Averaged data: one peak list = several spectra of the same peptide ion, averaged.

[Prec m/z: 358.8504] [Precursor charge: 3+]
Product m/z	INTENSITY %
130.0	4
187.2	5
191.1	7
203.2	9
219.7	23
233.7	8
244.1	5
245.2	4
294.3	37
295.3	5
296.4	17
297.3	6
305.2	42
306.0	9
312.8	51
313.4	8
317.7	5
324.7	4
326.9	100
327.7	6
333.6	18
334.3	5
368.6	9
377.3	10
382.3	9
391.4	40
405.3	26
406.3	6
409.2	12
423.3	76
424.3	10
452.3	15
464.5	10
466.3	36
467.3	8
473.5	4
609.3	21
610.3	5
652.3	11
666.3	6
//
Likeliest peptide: AHSLGWEFK, probability 99%
PTMs: none
Calculated monoisotopic mass: 1073.5294 Da
Matched intensity: 71%
Backbone bonds with an ion: 4 of 8
Peak annotations: 326.9 = b6++; 423.3 = y3; 305.2 = y4++; 391.4 = b7++; 294.3 = y2; 466.3 = b5; 405.3 = y3-H2O; 609.3 = y4; 333.6 = y5++; 296.4 = y4-H2O++ or b3; 409.2 = b4; 652.3 = b6; 424.3 = y3 isotope; 382.3 = b7-H2O++; 233.7 = b5++; 467.3 = b5 isotope; 191.1 = b2-H2O; 666.3 = y5; 610.3 = y4 isotope

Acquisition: The analysed material came from Schizosaccharomyces pombe. Tandem mass spectra were obtained by CID. Fragment masses are of low resolution, good to about 0.5 m/z.